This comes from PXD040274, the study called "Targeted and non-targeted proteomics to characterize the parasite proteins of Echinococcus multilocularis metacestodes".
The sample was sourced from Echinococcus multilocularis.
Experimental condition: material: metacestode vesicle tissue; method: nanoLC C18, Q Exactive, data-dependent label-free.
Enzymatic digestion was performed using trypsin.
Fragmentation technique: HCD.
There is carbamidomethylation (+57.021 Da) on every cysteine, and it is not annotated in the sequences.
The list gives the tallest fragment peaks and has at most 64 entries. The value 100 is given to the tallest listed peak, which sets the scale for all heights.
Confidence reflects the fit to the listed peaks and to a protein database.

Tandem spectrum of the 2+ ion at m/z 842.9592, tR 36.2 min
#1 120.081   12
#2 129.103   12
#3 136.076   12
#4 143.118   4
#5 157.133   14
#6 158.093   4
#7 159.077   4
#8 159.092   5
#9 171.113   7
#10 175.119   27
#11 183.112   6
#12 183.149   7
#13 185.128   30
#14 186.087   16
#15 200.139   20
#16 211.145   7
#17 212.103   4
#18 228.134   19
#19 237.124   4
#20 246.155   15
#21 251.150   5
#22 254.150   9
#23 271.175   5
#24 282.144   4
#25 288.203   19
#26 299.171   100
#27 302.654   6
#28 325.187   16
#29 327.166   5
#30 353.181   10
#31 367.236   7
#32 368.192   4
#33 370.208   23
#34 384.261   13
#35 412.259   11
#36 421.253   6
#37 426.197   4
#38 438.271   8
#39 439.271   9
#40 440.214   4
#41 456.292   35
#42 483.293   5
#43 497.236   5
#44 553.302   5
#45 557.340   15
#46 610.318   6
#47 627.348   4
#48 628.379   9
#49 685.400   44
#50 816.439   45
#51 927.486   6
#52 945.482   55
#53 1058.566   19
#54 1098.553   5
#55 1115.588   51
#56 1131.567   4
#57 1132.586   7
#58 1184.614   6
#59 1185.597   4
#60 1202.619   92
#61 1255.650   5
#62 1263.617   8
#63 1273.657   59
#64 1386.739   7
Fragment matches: {"y1 +R": 175.119, "y2 +A": 246.155, "y4 +PI": 456.292, "y5 +T": 557.340, "y6 +A": 628.379, "y7 +G": 685.400, "y8 +M": 816.439, "y9 +E": 945.482, "y10 +L": 1058.566, "y11 +G": 1115.588, "y12 +S": 1202.619, "y13 +A": 1273.657, "y14 +L": 1386.739, "b2 +IA": 185.128, "b3 +N": 299.171, "b4 +L": 412.259, "b5 +A": 483.293, "b7 +SG": 627.348, "y1-17": 158.093, "y4-17": 439.271, "y11-17": 1098.553, "y12-18": 1184.614, "y12-17": 1185.597, "y13-18": 1255.650, "b3-17": 282.144, "b6-17": 553.302, "b7-17": 610.318, "a2": 157.133, "a3": 271.175, "a4": 384.261, "internal GL-28": 143.118, "internal AS": 159.077, "internal GL": 171.113, "internal PI-28": 183.149, "internal AN": 186.087, "internal NL-28": 200.139, "internal PI": 211.145, "internal NL": 228.134, "internal GATP": 327.166, "internal ANLA": 370.208}
Rank 1: IANLASGLEMGATPIAR
How sure: 99%
Other possibilities: nothing close
Mods: none | Mass error: +3.6 ppm | Intensity explained: 82% | Bonds covered: 14 of 16 | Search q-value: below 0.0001 | Protein: Sodium/potassium-transporting ATPase subunit alpha (EmuJ_000342600, A0A068Y2K7) | Position in protein: 273-289 | Species: Echinococcus multilocularis | Measured neutral mass: 1683.904 Da